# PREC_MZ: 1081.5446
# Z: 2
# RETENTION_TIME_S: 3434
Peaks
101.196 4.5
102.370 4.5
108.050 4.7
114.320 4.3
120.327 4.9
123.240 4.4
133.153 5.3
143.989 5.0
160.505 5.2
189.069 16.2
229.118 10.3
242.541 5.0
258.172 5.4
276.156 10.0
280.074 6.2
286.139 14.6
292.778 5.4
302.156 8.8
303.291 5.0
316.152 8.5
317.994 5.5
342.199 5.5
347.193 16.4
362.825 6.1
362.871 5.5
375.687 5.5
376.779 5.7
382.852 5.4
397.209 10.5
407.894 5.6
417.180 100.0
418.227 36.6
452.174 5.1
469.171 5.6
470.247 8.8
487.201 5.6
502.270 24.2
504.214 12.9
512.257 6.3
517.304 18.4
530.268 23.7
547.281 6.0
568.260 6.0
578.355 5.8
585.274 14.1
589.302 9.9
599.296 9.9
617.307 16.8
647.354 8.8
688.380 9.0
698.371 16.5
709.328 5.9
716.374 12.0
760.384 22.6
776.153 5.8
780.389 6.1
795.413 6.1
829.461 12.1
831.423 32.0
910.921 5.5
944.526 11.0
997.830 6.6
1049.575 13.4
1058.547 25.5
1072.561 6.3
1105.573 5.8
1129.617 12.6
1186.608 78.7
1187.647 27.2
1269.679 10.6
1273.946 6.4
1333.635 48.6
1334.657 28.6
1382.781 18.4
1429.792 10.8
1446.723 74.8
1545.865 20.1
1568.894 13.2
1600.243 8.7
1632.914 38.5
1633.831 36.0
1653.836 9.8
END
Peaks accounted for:
- 189.069: b2+
- 229.118: int(ID)
- 276.156: y2+
- 286.139: int(GID)
- 302.156: b3+
- 316.152: int(DIS)
- 347.193: y3+
- 417.180: b4+
- 418.227: y4+
- 502.270: a5+
- 512.257: b5-H2O+
- 517.304: y5+
- 530.268: b5+
- 589.302: a6+
- 599.296: b6-H2O+
- 617.307: b6+
- 716.374: b7+
- 760.384: y7+
- 829.461: b8+
- 831.423: y8+
- 1058.547: y10+
- 1072.561: p-H2O++
- 1186.608: y12+
- 1333.635: y13+
- 1446.723: y14+
Interpretation: MGIDISVLM(+15.99)GANIANEVAAEK (confidence 0.99)
Chemical formula: C91H156N24O32S2
Monoisotopic mass: 2161.0759 Da
Matched intensity: 55%
Cleavages seen: 15 of 20
Protein's organism: Homo sapiens
Measured neutral mass: 2161.075 Da
Order taken from the database: M1-G2, G10-A11, N12-I13, N15-E16, E20-K21

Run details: The biological material was derived from Homo sapiens. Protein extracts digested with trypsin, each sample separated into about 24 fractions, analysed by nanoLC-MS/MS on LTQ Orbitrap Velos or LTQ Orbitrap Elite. Digestion: trypsin. Fragmentation: HCD.